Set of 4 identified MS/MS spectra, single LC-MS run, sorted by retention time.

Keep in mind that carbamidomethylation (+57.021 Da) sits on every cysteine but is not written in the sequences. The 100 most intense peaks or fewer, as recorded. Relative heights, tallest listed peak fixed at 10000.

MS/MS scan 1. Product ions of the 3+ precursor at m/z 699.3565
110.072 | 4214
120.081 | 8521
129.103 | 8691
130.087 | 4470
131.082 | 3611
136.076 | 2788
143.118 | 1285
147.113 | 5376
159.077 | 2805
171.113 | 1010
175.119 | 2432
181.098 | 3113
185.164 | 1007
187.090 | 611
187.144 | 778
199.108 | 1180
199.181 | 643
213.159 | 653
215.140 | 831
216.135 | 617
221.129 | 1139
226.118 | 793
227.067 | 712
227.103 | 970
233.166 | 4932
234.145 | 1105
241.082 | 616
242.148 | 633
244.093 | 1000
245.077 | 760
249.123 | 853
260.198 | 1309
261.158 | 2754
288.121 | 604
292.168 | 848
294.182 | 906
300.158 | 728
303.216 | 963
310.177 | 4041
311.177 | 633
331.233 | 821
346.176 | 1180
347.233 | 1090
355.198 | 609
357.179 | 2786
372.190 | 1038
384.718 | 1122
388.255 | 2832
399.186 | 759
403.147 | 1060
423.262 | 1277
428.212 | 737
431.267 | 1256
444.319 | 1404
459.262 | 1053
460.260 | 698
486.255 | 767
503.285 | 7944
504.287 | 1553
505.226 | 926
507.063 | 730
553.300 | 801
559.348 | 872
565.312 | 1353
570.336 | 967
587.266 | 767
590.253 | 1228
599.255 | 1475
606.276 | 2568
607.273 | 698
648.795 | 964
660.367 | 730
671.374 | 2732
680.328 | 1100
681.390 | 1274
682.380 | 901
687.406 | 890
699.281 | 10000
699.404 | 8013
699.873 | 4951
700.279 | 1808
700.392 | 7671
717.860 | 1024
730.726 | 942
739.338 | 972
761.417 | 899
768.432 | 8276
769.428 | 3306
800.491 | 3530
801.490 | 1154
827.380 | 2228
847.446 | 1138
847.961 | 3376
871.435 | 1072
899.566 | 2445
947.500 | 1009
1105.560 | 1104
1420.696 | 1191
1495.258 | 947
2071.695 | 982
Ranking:
1) SAEDPEKSESHVIQDIALK 0.99
Modified residues: none
Matched intensity: 26%
Bonds covered: 11 of 18
Protein match: DENN domain-containing protein 10 (DENND10, Q8TCE6)
Neutral mass: 2095.048 Da
Residues the ladder does not order: S1-A2, P5-H11
Labelled peaks: 147.113 = y(1) | 260.198 = y(2) | 331.233 = y(3) | 444.319 = y(4) | 559.348 = y(5) | 687.406 = y(6) | 800.491 = y(7) | 899.566 = y(8) | 159.077 = b(2) | 288.121 = b(3) | 403.147 = b(4) | 599.255 = b(11)++ | 648.795 = b(12)++ | 129.103 = y(1)-H2O | 130.087 = y(1)-NH3 | 590.253 = b(11)-H2O++ | 131.082 = a(2) | 300.158 = int. DIA | 355.198 = int. PEK | 357.179 = int. IQD | 428.212 = int. QDIA | 110.072 = Imm-H | 801.490 = y(7) 13C

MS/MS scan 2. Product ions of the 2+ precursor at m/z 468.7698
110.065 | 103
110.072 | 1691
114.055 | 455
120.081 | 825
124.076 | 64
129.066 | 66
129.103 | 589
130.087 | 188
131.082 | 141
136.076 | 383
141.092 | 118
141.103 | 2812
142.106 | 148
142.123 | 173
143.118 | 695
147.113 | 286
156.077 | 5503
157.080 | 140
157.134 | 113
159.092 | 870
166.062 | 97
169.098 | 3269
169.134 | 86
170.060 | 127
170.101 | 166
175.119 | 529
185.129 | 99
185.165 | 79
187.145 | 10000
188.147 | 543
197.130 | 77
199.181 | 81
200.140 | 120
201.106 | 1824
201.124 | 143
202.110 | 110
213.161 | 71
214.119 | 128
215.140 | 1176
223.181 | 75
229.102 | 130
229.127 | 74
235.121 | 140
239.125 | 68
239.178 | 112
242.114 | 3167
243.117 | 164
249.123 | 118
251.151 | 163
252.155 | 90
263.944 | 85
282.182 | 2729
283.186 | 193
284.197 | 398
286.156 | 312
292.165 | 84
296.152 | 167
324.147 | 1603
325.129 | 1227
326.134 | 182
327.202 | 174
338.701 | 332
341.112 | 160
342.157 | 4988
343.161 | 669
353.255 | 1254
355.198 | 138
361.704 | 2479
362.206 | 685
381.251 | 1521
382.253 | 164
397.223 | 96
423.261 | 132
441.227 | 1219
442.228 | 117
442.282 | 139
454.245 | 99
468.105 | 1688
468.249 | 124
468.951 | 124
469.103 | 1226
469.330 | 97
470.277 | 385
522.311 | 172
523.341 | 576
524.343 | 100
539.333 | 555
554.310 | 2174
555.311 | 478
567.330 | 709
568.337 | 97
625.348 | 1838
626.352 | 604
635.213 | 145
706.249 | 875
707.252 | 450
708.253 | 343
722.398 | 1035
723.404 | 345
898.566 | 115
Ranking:
1) TLPALVWH 0.99
Modified residues: none
Matched intensity: 70%
Bonds covered: 6 of 7
Neutral mass: 935.525 Da
Residues the ladder does not order: T1-L2
Labelled peaks: 156.077 = y(1) | 342.157 = y(2) | 441.227 = y(3) | 554.310 = y(4) | 625.348 = y(5) | 722.398 = y(6) | 361.704 = y(6)++ | 215.140 = b(2) | 324.147 = y(2)-H2O | 197.130 = b(2)-H2O | 187.145 = a(2) | 284.197 = a(3) | 141.103 = int. PA-CO | 157.134 = int. AL-CO | 169.098 = int. PA | 185.129 = int. AL | 185.165 = int. LV-CO | 213.161 = int. LV | 282.182 = int. LPA | 286.156 = int. VW | 381.251 = int. PALV | 470.277 = int. ALVW | 567.330 = int. PALVW | 110.072 = Imm-H | 159.092 = Imm-W | 142.106 = int. PA-CO 13C | 157.080 = y(1) 13C | 170.101 = int. PA 13C | 188.147 = a(2) 13C | 283.186 = int. LPA 13C | 343.161 = y(2) 13C | 362.206 = y(6)++ 13C | 382.253 = int. PALV 13C | 442.228 = y(3) 13C | 555.311 = y(4) 13C | 568.337 = int. PALVW 13C | 626.352 = y(5) 13C | 723.404 = y(6) 13C

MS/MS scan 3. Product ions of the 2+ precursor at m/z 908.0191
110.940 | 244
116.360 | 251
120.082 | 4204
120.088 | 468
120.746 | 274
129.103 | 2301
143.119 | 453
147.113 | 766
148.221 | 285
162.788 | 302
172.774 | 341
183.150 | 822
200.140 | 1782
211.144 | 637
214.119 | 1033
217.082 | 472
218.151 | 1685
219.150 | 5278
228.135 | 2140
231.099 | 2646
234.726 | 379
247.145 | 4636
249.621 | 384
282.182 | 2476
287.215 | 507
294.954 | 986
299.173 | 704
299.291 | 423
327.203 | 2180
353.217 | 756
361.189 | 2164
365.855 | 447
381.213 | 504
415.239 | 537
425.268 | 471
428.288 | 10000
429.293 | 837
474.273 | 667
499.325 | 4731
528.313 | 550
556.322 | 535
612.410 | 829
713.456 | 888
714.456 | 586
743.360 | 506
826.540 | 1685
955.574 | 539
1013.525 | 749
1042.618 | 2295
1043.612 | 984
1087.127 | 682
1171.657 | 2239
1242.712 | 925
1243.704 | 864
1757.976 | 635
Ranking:
1) VFVNLAESEITIAPLAK 0.99
Modified residues: none
Matched intensity: 82%
Bonds covered: 12 of 16
Neutral mass: 1814.024 Da
Residues the ladder does not order: V1-F2, V3-L5, P14-L15
Labelled peaks: 147.113 = y(1) | 218.151 = y(2) | 428.288 = y(4) | 499.325 = y(5) | 612.410 = y(6) | 713.456 = y(7) | 826.540 = y(8) | 955.574 = y(9) | 1042.618 = y(10) | 1171.657 = y(11) | 1242.712 = y(12) | 247.145 = b(2) | 129.103 = y(1)-H2O | 200.140 = y(2)-H2O | 556.322 = b(5)-NH3 | 219.150 = a(2) | 183.150 = int. PL-CO | 211.144 = int. PL | 214.119 = int. VN | 217.082 = int. ES | 228.135 = int. NL | 282.182 = int. IAP | 299.173 = int. NLA | 327.203 = int. VNL | 353.217 = int. APLA | 361.189 = int. FVN | 474.273 = int. FVNL | 120.082 = Imm-F | 429.293 = y(4) 13C | 714.456 = y(7) 13C | 1043.612 = y(10) 13C

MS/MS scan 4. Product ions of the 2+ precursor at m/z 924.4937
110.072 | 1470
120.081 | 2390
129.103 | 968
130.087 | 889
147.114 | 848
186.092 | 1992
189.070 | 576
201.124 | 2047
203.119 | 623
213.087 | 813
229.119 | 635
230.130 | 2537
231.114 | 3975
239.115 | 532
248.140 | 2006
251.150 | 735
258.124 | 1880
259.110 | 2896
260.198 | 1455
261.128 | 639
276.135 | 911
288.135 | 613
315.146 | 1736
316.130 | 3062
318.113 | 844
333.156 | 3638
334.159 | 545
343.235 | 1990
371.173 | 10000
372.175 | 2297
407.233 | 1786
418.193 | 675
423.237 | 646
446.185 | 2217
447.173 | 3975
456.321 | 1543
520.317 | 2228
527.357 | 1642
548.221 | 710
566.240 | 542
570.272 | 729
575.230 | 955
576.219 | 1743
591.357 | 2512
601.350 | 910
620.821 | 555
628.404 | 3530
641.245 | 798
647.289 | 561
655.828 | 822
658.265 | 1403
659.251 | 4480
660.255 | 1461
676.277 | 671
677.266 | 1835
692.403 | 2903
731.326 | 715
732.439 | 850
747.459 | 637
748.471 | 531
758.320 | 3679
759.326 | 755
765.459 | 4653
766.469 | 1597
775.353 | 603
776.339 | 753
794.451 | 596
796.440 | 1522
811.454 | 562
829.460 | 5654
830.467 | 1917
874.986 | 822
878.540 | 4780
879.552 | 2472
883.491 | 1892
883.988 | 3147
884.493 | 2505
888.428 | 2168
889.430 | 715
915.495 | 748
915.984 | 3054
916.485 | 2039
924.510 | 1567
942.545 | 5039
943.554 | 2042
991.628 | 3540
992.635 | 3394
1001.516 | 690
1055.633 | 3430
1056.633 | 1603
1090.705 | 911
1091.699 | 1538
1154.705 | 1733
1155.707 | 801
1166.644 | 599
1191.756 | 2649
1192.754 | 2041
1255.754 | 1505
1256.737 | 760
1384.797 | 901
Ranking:
1) QFGMETVILHTALM(ox)LK 0.99
Modified residues: oxidation on M14
Matched intensity: 60%
Bonds covered: 14 of 15
Neutral mass: 1846.973 Da
Residues the ladder does not order: Q1-F2
Labelled peaks: 147.114 = y(1) | 260.198 = y(2) | 407.233 = y(3) | 520.317 = y(4) | 591.357 = y(5) | 692.403 = y(6) | 829.460 = y(7) | 942.545 = y(8) | 1055.633 = y(9) | 1154.705 = y(10) | 1255.754 = y(11) | 1384.797 = y(12) | 276.135 = b(2) | 333.156 = b(3) | 129.103 = y(1)-H2O | 130.087 = y(1)-NH3 | 343.235 = y(3)-CH4SO | 456.321 = y(4)-CH4SO | 527.357 = y(5)-CH4SO | 628.404 = y(6)-CH4SO | 811.454 = y(7)-H2O | 991.628 = y(9)-CH4SO | 1090.705 = y(10)-CH4SO | 1191.756 = y(11)-CH4SO | 258.124 = b(2)-H2O | 259.110 = b(2)-NH3 | 315.146 = b(3)-H2O | 316.130 = b(3)-NH3 | 446.185 = b(4)-H2O | 447.173 = b(4)-NH3 | 575.230 = b(5)-H2O | 576.219 = b(5)-NH3 | 676.277 = b(6)-H2O | 677.266 = b(6)-NH3 | 775.353 = b(7)-H2O | 776.339 = b(7)-NH3 | 888.428 = b(8)-H2O | 1001.516 = b(9)-H2O | 655.828 = b(12)-H2O++ | 248.140 = a(2) | 915.495 = precursor-H2O++ | 915.984 = precursor-NH3++ | 189.070 = int. GM | 201.124 = int. TV | 239.115 = int. HT | 251.150 = int. LH | 261.128 = int. LM(ox) | 318.113 = int. GME | 423.237 = int. LHTA | 110.072 = Imm-H | 120.081 = Imm-F | 334.159 = b(3) 13C | 830.467 = y(7) 13C | 889.430 = b(8)-H2O 13C | 916.485 = precursor-NH3++ 13C | 943.554 = y(8) 13C | 992.635 = y(9)-CH4SO 13C | 1056.633 = y(9) 13C | 1155.707 = y(10) 13C | 1192.754 = y(11)-CH4SO 13C

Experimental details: The specimen is from Homo sapiens. Fragment ions were generated by HCD.